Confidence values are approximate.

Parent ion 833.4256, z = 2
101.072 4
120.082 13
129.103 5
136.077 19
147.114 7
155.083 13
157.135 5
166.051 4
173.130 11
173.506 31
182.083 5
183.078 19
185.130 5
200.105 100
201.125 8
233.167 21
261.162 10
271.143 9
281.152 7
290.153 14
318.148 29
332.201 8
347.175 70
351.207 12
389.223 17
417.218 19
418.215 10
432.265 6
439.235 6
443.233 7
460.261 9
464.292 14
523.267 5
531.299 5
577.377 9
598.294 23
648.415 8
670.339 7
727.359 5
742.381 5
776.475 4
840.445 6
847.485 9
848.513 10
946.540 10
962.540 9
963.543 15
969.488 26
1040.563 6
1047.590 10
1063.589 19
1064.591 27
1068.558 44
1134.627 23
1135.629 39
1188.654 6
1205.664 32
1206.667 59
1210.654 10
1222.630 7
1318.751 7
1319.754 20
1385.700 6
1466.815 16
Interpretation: HGSQLFGLEVPGYVY
Certainty: very strong
Modified residues: none
Monoisotopic mass: 1664.8199 Da
Share of listed intensity explained: 18%
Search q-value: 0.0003
Protein: Homocysteine/cysteine synthase (MET17, P06106)
Peptide ends: one end was not made by the enzyme
Marked peaks: 1068.558 [b10]; 969.488 [b9]; 598.294 [y5]; 136.077 [imm. Y]; 120.082 [imm. F]; 1222.630 [b12]; 281.152 [y2]; 670.339 [b6]; 1040.563 [a10]; 1385.700 [b13]; 840.445 [b8]; 727.359 [b7]; 523.267 [b5]; 182.083 [y1]; 101.072 [imm. Q]

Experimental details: The sample analysed here came from Saccharomyces cerevisiae. Conditions of this sample: method: nano C18 LC, Orbitrap Fusion DDA, label-free. Peptides were produced with trypsin as the protease. Acquired with HCD fragmentation.